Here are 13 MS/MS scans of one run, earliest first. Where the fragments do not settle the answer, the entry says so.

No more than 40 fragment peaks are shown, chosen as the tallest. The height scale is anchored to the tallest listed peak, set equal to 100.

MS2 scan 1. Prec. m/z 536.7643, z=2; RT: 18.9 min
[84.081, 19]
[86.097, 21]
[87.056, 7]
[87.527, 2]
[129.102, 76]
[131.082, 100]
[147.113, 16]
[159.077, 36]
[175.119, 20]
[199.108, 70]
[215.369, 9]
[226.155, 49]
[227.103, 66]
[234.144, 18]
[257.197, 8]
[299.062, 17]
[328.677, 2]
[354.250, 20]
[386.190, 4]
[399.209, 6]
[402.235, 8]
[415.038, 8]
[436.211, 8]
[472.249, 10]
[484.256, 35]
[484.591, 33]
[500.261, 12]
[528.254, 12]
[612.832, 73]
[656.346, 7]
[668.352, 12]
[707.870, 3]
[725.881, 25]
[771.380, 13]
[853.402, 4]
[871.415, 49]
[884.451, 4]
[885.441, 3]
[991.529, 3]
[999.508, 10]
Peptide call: GMLDKESHR
How sure: fairly confident
Ions assigned:
[84.081, 19] <imm K-17>
[86.097, 21] <imm L/I>
[87.056, 7] <?>
[87.527, 2] <?>
[129.102, 76] <?>
[131.082, 100] <?>
[147.113, 16] <?>
[159.077, 36] <?>
[175.119, 20] <y1>
[199.108, 70] <?>
[215.369, 9] <?>
[226.155, 49] <?>
[227.103, 66] <?>
[234.144, 18] <?>
[257.197, 8] <?>
[299.062, 17] <?>
[328.677, 2] <y5(2+)>
[354.250, 20] <?>
[386.190, 4] <y6(2+)>
[399.209, 6] <y3>
[402.235, 8] <?>
[415.038, 8] <?>
[436.211, 8] <?>
[472.249, 10] <?>
[484.256, 35] <?>
[484.591, 33] <?>
[500.261, 12] <?>
[528.254, 12] <y4>
[612.832, 73] <?>
[656.346, 7] <y5>
[668.352, 12] <?>
[707.870, 3] <?>
[725.881, 25] <?>
[771.380, 13] <y6>
[853.402, 4] <?>
[871.415, 49] <?>
[884.451, 4] <y7>
[885.441, 3] <?>
[991.529, 3] <?>
[999.508, 10] <?>

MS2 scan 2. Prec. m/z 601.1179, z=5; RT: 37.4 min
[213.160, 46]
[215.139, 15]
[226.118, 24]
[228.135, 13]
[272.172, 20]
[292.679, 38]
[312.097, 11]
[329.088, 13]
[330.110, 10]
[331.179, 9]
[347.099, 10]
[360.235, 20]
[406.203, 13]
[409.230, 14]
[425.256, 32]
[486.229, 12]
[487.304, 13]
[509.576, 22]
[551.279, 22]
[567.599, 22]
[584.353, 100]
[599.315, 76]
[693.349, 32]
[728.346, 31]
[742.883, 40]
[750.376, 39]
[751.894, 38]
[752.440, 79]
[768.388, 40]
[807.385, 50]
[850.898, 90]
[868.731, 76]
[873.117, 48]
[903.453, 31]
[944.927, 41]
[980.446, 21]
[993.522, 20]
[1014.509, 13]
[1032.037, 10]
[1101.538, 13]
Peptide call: IVTAAGAENIQKPDEKVDESGPPAPSKPR
How sure: fairly confident
Ions assigned:
[213.160, 46] <b2>
[215.139, 15] <?>
[226.118, 24] <?>
[228.135, 13] <?>
[272.172, 20] <y2>
[292.679, 38] <y5(2+)>
[312.097, 11] <?>
[329.088, 13] <?>
[330.110, 10] <?>
[331.179, 9] <?>
[347.099, 10] <?>
[360.235, 20] <?>
[406.203, 13] <?>
[409.230, 14] <?>
[425.256, 32] <y8(2+)>
[486.229, 12] <?>
[487.304, 13] <y4>
[509.576, 22] <?>
[551.279, 22] <?>
[567.599, 22] <?>
[584.353, 100] <y5>
[599.315, 76] <?>
[693.349, 32] <?>
[728.346, 31] <?>
[742.883, 40] <?>
[750.376, 39] <?>
[751.894, 38] <?>
[752.440, 79] <y7>
[768.388, 40] <?>
[807.385, 50] <?>
[850.898, 90] <?>
[868.731, 76] <?>
[873.117, 48] <y25(3+)>
[903.453, 31] <y17(2+)>
[944.927, 41] <?>
[980.446, 21] <?>
[993.522, 20] <?>
[1014.509, 13] <?>
[1032.037, 10] <?>
[1101.538, 13] <?>

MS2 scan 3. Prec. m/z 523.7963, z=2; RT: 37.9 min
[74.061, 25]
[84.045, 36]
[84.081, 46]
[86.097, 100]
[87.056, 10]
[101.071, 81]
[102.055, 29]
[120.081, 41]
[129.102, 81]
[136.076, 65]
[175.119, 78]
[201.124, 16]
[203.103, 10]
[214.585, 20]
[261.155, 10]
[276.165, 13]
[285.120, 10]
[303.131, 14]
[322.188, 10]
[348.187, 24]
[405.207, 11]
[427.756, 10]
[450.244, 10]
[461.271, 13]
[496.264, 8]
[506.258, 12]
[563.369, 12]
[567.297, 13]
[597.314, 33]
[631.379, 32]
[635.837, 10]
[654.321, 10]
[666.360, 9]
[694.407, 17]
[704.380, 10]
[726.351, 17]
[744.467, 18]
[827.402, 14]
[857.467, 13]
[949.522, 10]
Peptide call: SSQLGIISNK
How sure: confident
Ions assigned:
[74.061, 25] <?>
[84.045, 36] <imm Q-17>
[84.081, 46] <imm K-17>
[86.097, 100] <imm L/I>
[87.056, 10] <imm N>
[101.071, 81] <imm Q>
[102.055, 29] <?>
[120.081, 41] <?>
[129.102, 81] <y1-18>
[136.076, 65] <?>
[175.119, 78] <?>
[201.124, 16] <?>
[203.103, 10] <?>
[214.585, 20] <?>
[261.155, 10] <y2>
[276.165, 13] <?>
[285.120, 10] <b3-18>
[303.131, 14] <b3>
[322.188, 10] <?>
[348.187, 24] <y3>
[405.207, 11] <?>
[427.756, 10] <y8-18(2+)>
[450.244, 10] <?>
[461.271, 13] <y4>
[496.264, 8] <?>
[506.258, 12] <?>
[563.369, 12] <?>
[567.297, 13] <?>
[597.314, 33] <?>
[631.379, 32] <y6>
[635.837, 10] <?>
[654.321, 10] <?>
[666.360, 9] <?>
[694.407, 17] <?>
[704.380, 10] <?>
[726.351, 17] <?>
[744.467, 18] <y7>
[827.402, 14] <?>
[857.467, 13] <?>
[949.522, 10] <?>

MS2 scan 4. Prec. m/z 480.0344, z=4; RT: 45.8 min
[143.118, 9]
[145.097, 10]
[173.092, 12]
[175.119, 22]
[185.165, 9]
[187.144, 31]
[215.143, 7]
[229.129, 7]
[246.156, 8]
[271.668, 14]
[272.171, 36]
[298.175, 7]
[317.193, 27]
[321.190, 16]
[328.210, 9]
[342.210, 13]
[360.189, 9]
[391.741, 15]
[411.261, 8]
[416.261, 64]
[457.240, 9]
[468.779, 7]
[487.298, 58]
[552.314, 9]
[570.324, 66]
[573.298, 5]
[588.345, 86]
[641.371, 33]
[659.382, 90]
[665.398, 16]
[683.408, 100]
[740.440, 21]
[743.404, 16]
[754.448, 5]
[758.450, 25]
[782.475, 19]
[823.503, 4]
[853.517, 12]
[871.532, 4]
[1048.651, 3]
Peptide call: AAAKGNLKMVHILLFYK
How sure: fairly confident
Ions assigned:
[143.118, 9] <?>
[145.097, 10] <?>
[173.092, 12] <?>
[175.119, 22] <?>
[185.165, 9] <?>
[187.144, 31] <?>
[215.143, 7] <?>
[229.129, 7] <?>
[246.156, 8] <?>
[271.668, 14] <?>
[272.171, 36] <?>
[298.175, 7] <?>
[317.193, 27] <?>
[321.190, 16] <?>
[328.210, 9] <?>
[342.210, 13] <b4>
[360.189, 9] <?>
[391.741, 15] <?>
[411.261, 8] <?>
[416.261, 64] <?>
[457.240, 9] <y3>
[468.779, 7] <?>
[487.298, 58] <?>
[552.314, 9] <y4-18>
[570.324, 66] <y4>
[573.298, 5] <?>
[588.345, 86] <?>
[641.371, 33] <?>
[659.382, 90] <?>
[665.398, 16] <?>
[683.408, 100] <y5>
[740.440, 21] <?>
[743.404, 16] <?>
[754.448, 5] <b8>
[758.450, 25] <?>
[782.475, 19] <?>
[823.503, 4] <?>
[853.517, 12] <?>
[871.532, 4] <?>
[1048.651, 3] <?>
Another precursor seems to contribute: SGKSPILVATAVAAR, 3+, precursor 480.96. Ions: 175.119 [y1] | 246.156 [y2] | 317.193 [y3] | 416.261 [y4] | 487.298 [y5] | 588.345 [y6] | 659.382 [y7] | 758.450 [y8] | 782.475 [b8] | 871.532 [y9]

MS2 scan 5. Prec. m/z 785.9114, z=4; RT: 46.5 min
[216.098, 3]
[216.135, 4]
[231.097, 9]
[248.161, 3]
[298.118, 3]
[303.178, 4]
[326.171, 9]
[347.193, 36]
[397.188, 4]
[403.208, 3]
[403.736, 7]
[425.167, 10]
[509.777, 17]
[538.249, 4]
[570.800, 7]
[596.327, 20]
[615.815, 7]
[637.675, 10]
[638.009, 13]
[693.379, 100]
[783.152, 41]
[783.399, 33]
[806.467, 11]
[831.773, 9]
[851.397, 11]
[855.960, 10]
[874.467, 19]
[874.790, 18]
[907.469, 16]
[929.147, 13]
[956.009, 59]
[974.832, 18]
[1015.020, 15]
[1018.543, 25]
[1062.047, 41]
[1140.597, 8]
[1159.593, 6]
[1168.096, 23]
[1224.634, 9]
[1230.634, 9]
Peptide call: ELRPQGLPRPKPEPDAEPDPDLPGGGLHR
How sure: tentative
Ions assigned:
[216.098, 3] <?>
[216.135, 4] <?>
[231.097, 9] <?>
[248.161, 3] <?>
[298.118, 3] <?>
[303.178, 4] <?>
[326.171, 9] <int. PDL>
[347.193, 36] <y7(2+)>
[397.188, 4] <?>
[403.208, 3] <?>
[403.736, 7] <y8(2+)>
[425.167, 10] <int. PDPD>
[509.777, 17] <y10(2+)>
[538.249, 4] <int. PDPDL>
[570.800, 7] <?>
[596.327, 20] <y6>
[615.815, 7] <y12(2+)>
[637.675, 10] <b17(3+)>
[638.009, 13] <b17(3+) 13C>
[693.379, 100] <y7>
[783.152, 41] <?>
[783.399, 33] <?>
[806.467, 11] <y8>
[831.773, 9] <?>
[851.397, 11] <?>
[855.960, 10] <?>
[874.467, 19] <?>
[874.790, 18] <?>
[907.469, 16] <?>
[929.147, 13] <?>
[956.009, 59] <b17(2+)>
[974.832, 18] <?>
[1015.020, 15] <?>
[1018.543, 25] <y10>
[1062.047, 41] <b19(2+)>
[1140.597, 8] <?>
[1159.593, 6] <?>
[1168.096, 23] <b21(2+)>
[1224.634, 9] <b22(2+)>
[1230.634, 9] <y12>

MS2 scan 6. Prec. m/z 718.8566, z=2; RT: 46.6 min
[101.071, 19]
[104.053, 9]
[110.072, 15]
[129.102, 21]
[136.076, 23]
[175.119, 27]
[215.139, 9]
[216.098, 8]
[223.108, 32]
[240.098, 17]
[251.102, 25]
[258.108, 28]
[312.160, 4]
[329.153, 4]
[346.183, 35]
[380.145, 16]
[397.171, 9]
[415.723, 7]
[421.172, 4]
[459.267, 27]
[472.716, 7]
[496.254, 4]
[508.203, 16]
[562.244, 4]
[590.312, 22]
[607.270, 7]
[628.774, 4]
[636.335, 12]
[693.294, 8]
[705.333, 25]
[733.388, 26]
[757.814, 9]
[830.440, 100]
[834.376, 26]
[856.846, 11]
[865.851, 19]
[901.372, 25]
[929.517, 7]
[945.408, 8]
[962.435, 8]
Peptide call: SYEQVPPPGFTSK
How sure: confident
Ions assigned:
[101.071, 19] <imm Q>
[104.053, 9] <?>
[110.072, 15] <?>
[129.102, 21] <y1-18>
[136.076, 23] <imm Y>
[175.119, 27] <?>
[215.139, 9] <?>
[216.098, 8] <?>
[223.108, 32] <a2>
[240.098, 17] <?>
[251.102, 25] <b2>
[258.108, 28] <?>
[312.160, 4] <?>
[329.153, 4] <?>
[346.183, 35] <?>
[380.145, 16] <b3>
[397.171, 9] <?>
[415.723, 7] <y8(2+)>
[421.172, 4] <int. YEQ>
[459.267, 27] <?>
[472.716, 7] <?>
[496.254, 4] <int. PPPGF>
[508.203, 16] <b4>
[562.244, 4] <?>
[590.312, 22] <?>
[607.270, 7] <b5>
[628.774, 4] <?>
[636.335, 12] <y6>
[693.294, 8] <?>
[705.333, 25] <?>
[733.388, 26] <y7>
[757.814, 9] <?>
[830.440, 100] <y8>
[834.376, 26] <?>
[856.846, 11] <?>
[865.851, 19] <?>
[901.372, 25] <?>
[929.517, 7] <?>
[945.408, 8] <?>
[962.435, 8] <?>
Another precursor seems to contribute: LTDTSKDDENHEESEALQEDMLGNR, 4+, precursor 719.82. Ions: 175.119 [y1] | 215.139 [b2] | 346.183 [y3] | 459.267 [y4] | 705.333 [y6] | 834.376 [y7] | 962.435 [y8]

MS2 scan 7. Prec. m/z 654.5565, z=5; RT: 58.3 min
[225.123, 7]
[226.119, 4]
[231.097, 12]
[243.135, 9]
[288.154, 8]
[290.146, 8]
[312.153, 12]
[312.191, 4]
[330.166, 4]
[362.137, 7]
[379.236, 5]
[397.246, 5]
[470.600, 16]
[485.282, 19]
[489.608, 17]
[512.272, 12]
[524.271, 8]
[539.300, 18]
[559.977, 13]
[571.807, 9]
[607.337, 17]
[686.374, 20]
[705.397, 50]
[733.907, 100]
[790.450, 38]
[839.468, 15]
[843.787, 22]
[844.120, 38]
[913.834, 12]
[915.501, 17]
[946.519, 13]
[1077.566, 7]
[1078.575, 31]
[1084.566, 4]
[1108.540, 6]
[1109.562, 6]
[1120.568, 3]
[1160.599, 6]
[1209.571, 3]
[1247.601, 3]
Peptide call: ELSLSPITGSKPSAASYLGPVATKRPLQEDR
How sure: fairly confident
Ions assigned:
[225.123, 7] <b2-18>
[226.119, 4] <?>
[231.097, 12] <?>
[243.135, 9] <b2>
[288.154, 8] <int. SLS>
[290.146, 8] <y2>
[312.153, 12] <b3-18>
[312.191, 4] <int. PIT>
[330.166, 4] <b3>
[362.137, 7] <?>
[379.236, 5] <?>
[397.246, 5] <?>
[470.600, 16] <y12(3+)>
[485.282, 19] <?>
[489.608, 17] <y13(3+)>
[512.272, 12] <b5-18>
[524.271, 8] <?>
[539.300, 18] <?>
[559.977, 13] <?>
[571.807, 9] <?>
[607.337, 17] <y10(2+)>
[686.374, 20] <?>
[705.397, 50] <y12(2+)>
[733.907, 100] <y13(2+)>
[790.450, 38] <y14(2+)>
[839.468, 15] <?>
[843.787, 22] <y24(3+)>
[844.120, 38] <y24(3+) 13C>
[913.834, 12] <y26(3+)>
[915.501, 17] <y16(2+)>
[946.519, 13] <?>
[1077.566, 7] <?>
[1078.575, 31] <y20(2+)>
[1084.566, 4] <?>
[1108.540, 6] <?>
[1109.562, 6] <?>
[1120.568, 3] <?>
[1160.599, 6] <?>
[1209.571, 3] <?>
[1247.601, 3] <?>

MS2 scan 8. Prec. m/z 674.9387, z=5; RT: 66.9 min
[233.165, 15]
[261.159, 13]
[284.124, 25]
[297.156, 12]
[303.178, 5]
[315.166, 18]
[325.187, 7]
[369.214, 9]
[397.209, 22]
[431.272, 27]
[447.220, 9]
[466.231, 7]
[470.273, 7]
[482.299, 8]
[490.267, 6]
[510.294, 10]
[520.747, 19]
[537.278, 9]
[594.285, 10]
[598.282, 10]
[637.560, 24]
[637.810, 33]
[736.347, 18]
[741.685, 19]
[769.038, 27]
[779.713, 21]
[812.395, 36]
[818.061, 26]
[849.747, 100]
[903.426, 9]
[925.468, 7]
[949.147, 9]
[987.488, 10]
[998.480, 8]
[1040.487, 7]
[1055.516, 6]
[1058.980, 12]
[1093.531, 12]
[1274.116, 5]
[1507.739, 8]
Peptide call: NSLPDALLPNLLDRTPNEEIDHQNDDQRK
How sure: fairly confident
Ions assigned:
[233.165, 15] <?>
[261.159, 13] <?>
[284.124, 25] <int. PDA>
[297.156, 12] <b3-18>
[303.178, 5] <?>
[315.166, 18] <b3>
[325.187, 7] <int. LPN>
[369.214, 9] <?>
[397.209, 22] <int. LPDA>
[431.272, 27] <y3>
[447.220, 9] <?>
[466.231, 7] <?>
[470.273, 7] <?>
[482.299, 8] <?>
[490.267, 6] <?>
[510.294, 10] <int. PDALL>
[520.747, 19] <y8(2+)>
[537.278, 9] <?>
[594.285, 10] <?>
[598.282, 10] <b6>
[637.560, 24] <?>
[637.810, 33] <?>
[736.347, 18] <?>
[741.685, 19] <y18(3+)>
[769.038, 27] <?>
[779.713, 21] <?>
[812.395, 36] <?>
[818.061, 26] <?>
[849.747, 100] <y21(3+)>
[903.426, 9] <y7>
[925.468, 7] <?>
[949.147, 9] <?>
[987.488, 10] <?>
[998.480, 8] <?>
[1040.487, 7] <y8>
[1055.516, 6] <?>
[1058.980, 12] <?>
[1093.531, 12] <?>
[1274.116, 5] <y21(2+)>
[1507.739, 8] <?>

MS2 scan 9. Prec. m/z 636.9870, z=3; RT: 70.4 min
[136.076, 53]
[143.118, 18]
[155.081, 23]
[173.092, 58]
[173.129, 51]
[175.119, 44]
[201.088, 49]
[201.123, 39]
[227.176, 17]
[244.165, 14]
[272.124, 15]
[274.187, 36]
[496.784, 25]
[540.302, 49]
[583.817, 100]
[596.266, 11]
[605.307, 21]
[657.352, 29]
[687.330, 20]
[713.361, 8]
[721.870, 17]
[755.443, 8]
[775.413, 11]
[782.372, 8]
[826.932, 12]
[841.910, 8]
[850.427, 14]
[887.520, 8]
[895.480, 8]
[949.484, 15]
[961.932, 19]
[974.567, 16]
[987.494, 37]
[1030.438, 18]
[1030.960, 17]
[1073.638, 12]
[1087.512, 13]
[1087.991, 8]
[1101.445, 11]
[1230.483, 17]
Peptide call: GAVSELEHVPDAVLCDVR
How sure: fairly confident
Ions assigned:
[136.076, 53] <?>
[143.118, 18] <?>
[155.081, 23] <?>
[173.092, 58] <?>
[173.129, 51] <?>
[175.119, 44] <y1>
[201.088, 49] <?>
[201.123, 39] <?>
[227.176, 17] <?>
[244.165, 14] <?>
[272.124, 15] <?>
[274.187, 36] <y2>
[496.784, 25] <?>
[540.302, 49] <?>
[583.817, 100] <?>
[596.266, 11] <?>
[605.307, 21] <y5>
[657.352, 29] <?>
[687.330, 20] <?>
[713.361, 8] <?>
[721.870, 17] <?>
[755.443, 8] <?>
[775.413, 11] <y7>
[782.372, 8] <?>
[826.932, 12] <?>
[841.910, 8] <?>
[850.427, 14] <?>
[887.520, 8] <?>
[895.480, 8] <?>
[949.484, 15] <?>
[961.932, 19] <?>
[974.567, 16] <?>
[987.494, 37] <y9>
[1030.438, 18] <?>
[1030.960, 17] <?>
[1073.638, 12] <?>
[1087.512, 13] <?>
[1087.991, 8] <?>
[1101.445, 11] <?>
[1230.483, 17] <?>

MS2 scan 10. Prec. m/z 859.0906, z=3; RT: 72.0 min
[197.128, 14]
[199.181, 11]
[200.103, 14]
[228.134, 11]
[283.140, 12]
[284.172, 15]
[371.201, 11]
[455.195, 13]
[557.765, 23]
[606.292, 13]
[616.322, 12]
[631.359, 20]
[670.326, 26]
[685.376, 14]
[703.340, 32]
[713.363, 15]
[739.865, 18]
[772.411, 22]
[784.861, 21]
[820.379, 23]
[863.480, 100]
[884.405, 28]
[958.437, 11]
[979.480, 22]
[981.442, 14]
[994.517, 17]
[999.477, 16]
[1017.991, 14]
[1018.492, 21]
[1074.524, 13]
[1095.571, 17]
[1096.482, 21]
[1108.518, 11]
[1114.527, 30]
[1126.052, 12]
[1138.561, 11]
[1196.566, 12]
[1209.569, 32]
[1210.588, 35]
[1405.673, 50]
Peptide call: IADQLDNIVDMREYDVPYHIR
How sure: fairly confident
Ions assigned:
[197.128, 14] <?>
[199.181, 11] <?>
[200.103, 14] <?>
[228.134, 11] <?>
[283.140, 12] <?>
[284.172, 15] <?>
[371.201, 11] <?>
[455.195, 13] <?>
[557.765, 23] <?>
[606.292, 13] <?>
[616.322, 12] <?>
[631.359, 20] <?>
[670.326, 26] <?>
[685.376, 14] <y5>
[703.340, 32] <?>
[713.363, 15] <?>
[739.865, 18] <y11(2+)>
[772.411, 22] <?>
[784.861, 21] <?>
[820.379, 23] <?>
[863.480, 100] <?>
[884.405, 28] <?>
[958.437, 11] <?>
[979.480, 22] <?>
[981.442, 14] <?>
[994.517, 17] <?>
[999.477, 16] <?>
[1017.991, 14] <y16(2+)>
[1018.492, 21] <y16(2+) 13C>
[1074.524, 13] <y17(2+)>
[1095.571, 17] <?>
[1096.482, 21] <?>
[1108.518, 11] <?>
[1114.527, 30] <?>
[1126.052, 12] <?>
[1138.561, 11] <y18(2+)>
[1196.566, 12] <?>
[1209.569, 32] <?>
[1210.588, 35] <b11-18>
[1405.673, 50] <?>

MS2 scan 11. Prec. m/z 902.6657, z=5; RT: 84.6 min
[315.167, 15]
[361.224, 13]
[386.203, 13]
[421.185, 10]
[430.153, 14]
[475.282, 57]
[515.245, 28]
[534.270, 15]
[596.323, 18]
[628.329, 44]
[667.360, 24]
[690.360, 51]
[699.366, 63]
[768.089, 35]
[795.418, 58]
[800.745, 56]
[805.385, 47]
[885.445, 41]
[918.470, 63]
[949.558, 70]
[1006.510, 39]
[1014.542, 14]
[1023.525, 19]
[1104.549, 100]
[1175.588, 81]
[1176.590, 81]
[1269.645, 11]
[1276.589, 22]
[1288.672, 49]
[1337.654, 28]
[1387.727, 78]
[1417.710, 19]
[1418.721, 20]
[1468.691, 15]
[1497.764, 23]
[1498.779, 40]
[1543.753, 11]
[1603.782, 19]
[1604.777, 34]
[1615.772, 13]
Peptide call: HLITMAQIDQADMPAVPTEVDSYHSLFPLEPLPPPNRIQK
How sure: tentative
Ions assigned:
[315.167, 15] <?>
[361.224, 13] <?>
[386.203, 13] <?>
[421.185, 10] <?>
[430.153, 14] <?>
[475.282, 57] <y8(2+)>
[515.245, 28] <?>
[534.270, 15] <?>
[596.323, 18] <b5>
[628.329, 44] <?>
[667.360, 24] <b6>
[690.360, 51] <?>
[699.366, 63] <?>
[768.089, 35] <?>
[795.418, 58] <b7>
[800.745, 56] <?>
[805.385, 47] <?>
[885.445, 41] <?>
[918.470, 63] <?>
[949.558, 70] <y8>
[1006.510, 39] <b9-17>
[1014.542, 14] <y27(3+)>
[1023.525, 19] <b9>
[1104.549, 100] <?>
[1175.588, 81] <?>
[1176.590, 81] <?>
[1269.645, 11] <?>
[1276.589, 22] <?>
[1288.672, 49] <y22(2+)>
[1337.654, 28] <b12>
[1387.727, 78] <y24(2+)>
[1417.710, 19] <?>
[1418.721, 20] <?>
[1468.691, 15] <b13>
[1497.764, 23] <?>
[1498.779, 40] <?>
[1543.753, 11] <?>
[1603.782, 19] <?>
[1604.777, 34] <?>
[1615.772, 13] <?>
Another precursor seems to contribute: AKDAELAWIDGVLDMR, 2+, precursor 901.96. Ions: 315.167 [b3] | 386.203 [b4] | 421.185 [y3] | 515.245 [b5] | 534.270 [y4] | 628.329 [b6] | 690.360 [y6] | 699.366 [b7] | 805.385 [y7] | 885.445 [b8] | 918.470 [y8] | 1104.549 [y9] | 1175.588 [y10] | 1269.645 [b12] | 1417.710 [y12] | 1497.764 [b14] | 1603.782 [y14]

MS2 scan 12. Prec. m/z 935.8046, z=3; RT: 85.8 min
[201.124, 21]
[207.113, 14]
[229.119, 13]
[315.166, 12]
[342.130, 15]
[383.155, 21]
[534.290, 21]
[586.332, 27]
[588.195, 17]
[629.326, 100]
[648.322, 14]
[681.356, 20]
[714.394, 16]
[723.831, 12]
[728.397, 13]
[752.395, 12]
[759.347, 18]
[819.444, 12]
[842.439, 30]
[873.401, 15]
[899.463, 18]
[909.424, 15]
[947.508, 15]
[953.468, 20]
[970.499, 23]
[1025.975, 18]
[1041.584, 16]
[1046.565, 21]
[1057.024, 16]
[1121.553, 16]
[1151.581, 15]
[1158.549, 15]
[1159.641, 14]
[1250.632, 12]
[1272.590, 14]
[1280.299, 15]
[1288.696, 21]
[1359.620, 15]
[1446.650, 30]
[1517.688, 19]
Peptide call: MSKTVDLQDAEEAVELVQYAYFKK
How sure: tentative
Ions assigned:
[201.124, 21] <?>
[207.113, 14] <?>
[229.119, 13] <?>
[315.166, 12] <?>
[342.130, 15] <?>
[383.155, 21] <?>
[534.290, 21] <?>
[586.332, 27] <?>
[588.195, 17] <?>
[629.326, 100] <?>
[648.322, 14] <?>
[681.356, 20] <?>
[714.394, 16] <?>
[723.831, 12] <?>
[728.397, 13] <?>
[752.395, 12] <?>
[759.347, 18] <b14(2+)>
[819.444, 12] <y6>
[842.439, 30] <?>
[873.401, 15] <?>
[899.463, 18] <?>
[909.424, 15] <?>
[947.508, 15] <y7>
[953.468, 20] <?>
[970.499, 23] <?>
[1025.975, 18] <?>
[1041.584, 16] <?>
[1046.565, 21] <y8>
[1057.024, 16] <?>
[1121.553, 16] <y19-17(2+)>
[1151.581, 15] <?>
[1158.549, 15] <?>
[1159.641, 14] <y9>
[1250.632, 12] <?>
[1272.590, 14] <?>
[1280.299, 15] <?>
[1288.696, 21] <y10>
[1359.620, 15] <?>
[1446.650, 30] <?>
[1517.688, 19] <b14>

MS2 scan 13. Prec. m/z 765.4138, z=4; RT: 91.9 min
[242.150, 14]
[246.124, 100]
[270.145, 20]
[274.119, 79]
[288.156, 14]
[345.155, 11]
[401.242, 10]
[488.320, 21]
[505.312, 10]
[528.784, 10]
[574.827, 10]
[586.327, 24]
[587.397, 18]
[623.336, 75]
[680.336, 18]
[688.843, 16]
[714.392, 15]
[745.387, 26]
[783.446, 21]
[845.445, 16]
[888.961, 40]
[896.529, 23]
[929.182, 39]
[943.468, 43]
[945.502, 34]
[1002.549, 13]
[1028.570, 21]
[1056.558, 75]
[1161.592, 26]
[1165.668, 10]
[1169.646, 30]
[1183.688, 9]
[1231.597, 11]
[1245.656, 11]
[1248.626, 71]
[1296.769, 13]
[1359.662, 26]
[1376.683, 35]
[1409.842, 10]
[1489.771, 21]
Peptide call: SWASINRGAIILSSLLQSCDQEVVNKVK
How sure: fairly confident
Ions assigned:
[242.150, 14] <int. LQ>
[246.124, 100] <a2>
[270.145, 20] <int. LSS-18>
[274.119, 79] <b2>
[288.156, 14] <int. LSS>
[345.155, 11] <b3>
[401.242, 10] <int. ILSS>
[488.320, 21] <y4>
[505.312, 10] <?>
[528.784, 10] <b10(2+)>
[574.827, 10] <?>
[586.327, 24] <?>
[587.397, 18] <?>
[623.336, 75] <?>
[680.336, 18] <y12-17(2+)>
[688.843, 16] <y12(2+)>
[714.392, 15] <?>
[745.387, 26] <y13(2+)>
[783.446, 21] <?>
[845.445, 16] <y15(2+)>
[888.961, 40] <y16(2+)>
[896.529, 23] <?>
[929.182, 39] <y26(3+)>
[943.468, 43] <b9>
[945.502, 34] <y17(2+)>
[1002.549, 13] <?>
[1028.570, 21] <a10>
[1056.558, 75] <b10>
[1161.592, 26] <y10>
[1165.668, 10] <?>
[1169.646, 30] <b11>
[1183.688, 9] <?>
[1231.597, 11] <y11-17>
[1245.656, 11] <?>
[1248.626, 71] <y11>
[1296.769, 13] <?>
[1359.662, 26] <y12-17>
[1376.683, 35] <y12>
[1409.842, 10] <?>
[1489.771, 21] <y13>

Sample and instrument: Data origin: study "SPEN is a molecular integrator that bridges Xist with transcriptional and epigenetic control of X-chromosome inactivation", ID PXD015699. organism=Mus musculus. Sample conditions: material: nuclear extract; extract: GFP-trap immunoprecipitate. Protein digestion was performed with trypsin. Mass spectrometer Q Exactive HF-X, fragmentation HCD.